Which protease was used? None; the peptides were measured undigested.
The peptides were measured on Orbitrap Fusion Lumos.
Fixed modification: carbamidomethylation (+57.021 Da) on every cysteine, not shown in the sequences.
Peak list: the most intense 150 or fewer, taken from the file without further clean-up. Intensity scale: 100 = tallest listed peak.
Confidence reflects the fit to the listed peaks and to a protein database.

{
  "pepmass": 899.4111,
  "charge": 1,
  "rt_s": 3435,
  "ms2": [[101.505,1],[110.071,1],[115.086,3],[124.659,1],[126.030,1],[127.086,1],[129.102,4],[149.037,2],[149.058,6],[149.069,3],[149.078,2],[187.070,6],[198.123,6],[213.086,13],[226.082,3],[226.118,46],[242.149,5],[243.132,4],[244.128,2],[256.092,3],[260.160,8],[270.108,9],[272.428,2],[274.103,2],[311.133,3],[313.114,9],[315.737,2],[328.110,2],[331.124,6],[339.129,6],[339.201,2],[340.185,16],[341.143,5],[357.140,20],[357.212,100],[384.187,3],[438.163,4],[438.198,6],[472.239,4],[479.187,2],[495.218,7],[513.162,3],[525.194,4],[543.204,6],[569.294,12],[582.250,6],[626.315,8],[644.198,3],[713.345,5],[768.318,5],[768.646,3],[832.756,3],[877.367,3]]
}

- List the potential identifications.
  DASGPDPQL (99%)

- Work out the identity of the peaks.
  y3+	357.21
internal PQ	226.12
internal SGPD	357.14
internal PD	213.09
y5+	569.29
internal GPD	270.11
b4-H2O+	313.11
y6+	626.32
y2+	260.16
internal PDPQ	438.20
b4+	331.12
b2+	187.07
b6+	543.20
internal PQ-CO	198.12
internal DPQ	341.14
y7+	713.35
y2-H2O+	242.15
b8+	768.32
y4+	472.24
b6-H2O+	525.19
b3+	274.10
y3-H2O+	339.20

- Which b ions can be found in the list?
  b2, b3, b4, b6 and b8.

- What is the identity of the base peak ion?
  You are looking at y3+ at m/z 357.212, which corresponds to the last 3 residues (PQL), charge 1+.